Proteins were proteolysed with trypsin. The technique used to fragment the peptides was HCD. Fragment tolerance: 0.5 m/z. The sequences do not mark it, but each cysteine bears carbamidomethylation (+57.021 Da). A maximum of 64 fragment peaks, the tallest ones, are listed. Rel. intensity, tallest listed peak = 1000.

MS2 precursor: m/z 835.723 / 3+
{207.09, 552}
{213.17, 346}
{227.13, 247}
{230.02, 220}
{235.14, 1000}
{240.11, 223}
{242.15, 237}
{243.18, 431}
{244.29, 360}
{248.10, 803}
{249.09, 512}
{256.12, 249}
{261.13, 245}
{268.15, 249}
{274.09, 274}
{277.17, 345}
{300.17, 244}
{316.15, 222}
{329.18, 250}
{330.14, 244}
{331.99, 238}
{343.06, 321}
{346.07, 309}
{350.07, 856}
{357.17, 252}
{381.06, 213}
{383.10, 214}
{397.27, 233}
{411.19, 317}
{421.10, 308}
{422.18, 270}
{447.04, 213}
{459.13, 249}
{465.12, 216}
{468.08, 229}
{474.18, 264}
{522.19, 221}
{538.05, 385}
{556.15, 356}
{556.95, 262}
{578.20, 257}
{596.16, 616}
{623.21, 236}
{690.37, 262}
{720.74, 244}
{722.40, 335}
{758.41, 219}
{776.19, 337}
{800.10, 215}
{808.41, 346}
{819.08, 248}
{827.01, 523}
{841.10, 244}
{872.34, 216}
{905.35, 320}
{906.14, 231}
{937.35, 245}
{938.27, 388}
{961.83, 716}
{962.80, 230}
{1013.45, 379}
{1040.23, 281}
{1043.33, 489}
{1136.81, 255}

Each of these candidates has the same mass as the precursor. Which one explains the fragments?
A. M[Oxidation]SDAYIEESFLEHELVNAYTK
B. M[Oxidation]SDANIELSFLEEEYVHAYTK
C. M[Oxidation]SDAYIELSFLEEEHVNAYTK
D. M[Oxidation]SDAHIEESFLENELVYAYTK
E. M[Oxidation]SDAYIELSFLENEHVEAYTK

Answer: A (M[Oxidation]SDAYIEESFLEHELVNAYTK). b and y ion matches: 14 for A, 7 for B, 10 for C, 8 for D and 8 for E.

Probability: 0.99
Peak annotations:
248.10,y2
411.19,y3
596.16,y5
808.41,y7
776.19,y13^2
905.35,y15^2
961.83,y16^2
1043.33,y17^2
235.14,b2
350.07,b3
421.10,b4
331.99,b3-H2O
207.09,a2
937.35,b8-H2O or y8